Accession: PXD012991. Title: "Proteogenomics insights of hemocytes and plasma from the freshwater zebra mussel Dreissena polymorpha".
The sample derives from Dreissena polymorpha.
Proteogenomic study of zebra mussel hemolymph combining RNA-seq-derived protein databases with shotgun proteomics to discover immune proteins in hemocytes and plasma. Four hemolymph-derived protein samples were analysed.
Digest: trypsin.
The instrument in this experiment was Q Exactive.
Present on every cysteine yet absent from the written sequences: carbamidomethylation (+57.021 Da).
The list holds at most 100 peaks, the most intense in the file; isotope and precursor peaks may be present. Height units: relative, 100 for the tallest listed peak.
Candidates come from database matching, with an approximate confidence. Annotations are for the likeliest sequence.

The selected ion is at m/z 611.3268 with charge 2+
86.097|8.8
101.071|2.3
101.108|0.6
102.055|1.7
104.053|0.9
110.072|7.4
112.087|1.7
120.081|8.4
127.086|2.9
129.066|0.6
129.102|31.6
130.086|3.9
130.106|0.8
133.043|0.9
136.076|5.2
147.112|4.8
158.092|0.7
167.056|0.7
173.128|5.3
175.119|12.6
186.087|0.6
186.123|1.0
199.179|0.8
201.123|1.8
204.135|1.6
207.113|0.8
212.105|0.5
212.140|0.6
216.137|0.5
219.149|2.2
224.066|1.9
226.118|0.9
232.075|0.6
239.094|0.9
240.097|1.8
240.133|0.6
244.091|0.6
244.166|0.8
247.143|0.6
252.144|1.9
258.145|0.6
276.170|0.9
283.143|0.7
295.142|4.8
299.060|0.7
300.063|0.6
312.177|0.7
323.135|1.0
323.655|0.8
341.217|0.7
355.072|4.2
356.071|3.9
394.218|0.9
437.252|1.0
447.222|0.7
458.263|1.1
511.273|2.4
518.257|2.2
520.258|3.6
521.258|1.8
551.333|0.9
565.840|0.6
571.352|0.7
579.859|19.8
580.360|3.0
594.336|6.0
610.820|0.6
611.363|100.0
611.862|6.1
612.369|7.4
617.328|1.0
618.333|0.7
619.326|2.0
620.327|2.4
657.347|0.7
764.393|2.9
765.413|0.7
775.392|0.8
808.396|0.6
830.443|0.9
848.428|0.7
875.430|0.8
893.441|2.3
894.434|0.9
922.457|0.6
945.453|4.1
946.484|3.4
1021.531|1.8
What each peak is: 147.112 y1 | 204.135 y2 | 447.222 y4 | 518.257 y5 | 617.328 y6 | 764.393 y7 | 893.441 y8 | 1021.531 y9 | 511.273 y9^2+ | 201.123 b2 | 458.263 b4 | 129.102 y1-H2O | 130.086 y1-NH3 | 186.123 y2-H2O | 875.430 y8-H2O | 173.128 a2 | 86.097 imm. L/I | 101.108 imm. K | 102.055 imm. E | 120.081 imm. F | 130.106 y1-H2O isotope | 618.333 y6 isotope
Peptide: SLKEFVANEGK
Match probability: 99%
Modifications: none
Chemical formula: C54H88N14O18
Calculated mass: 1220.6401 Da
Precursor mass error: -0.9 ppm
Intensity explained: 26%
Backbone bonds with an ion: 8 of 10
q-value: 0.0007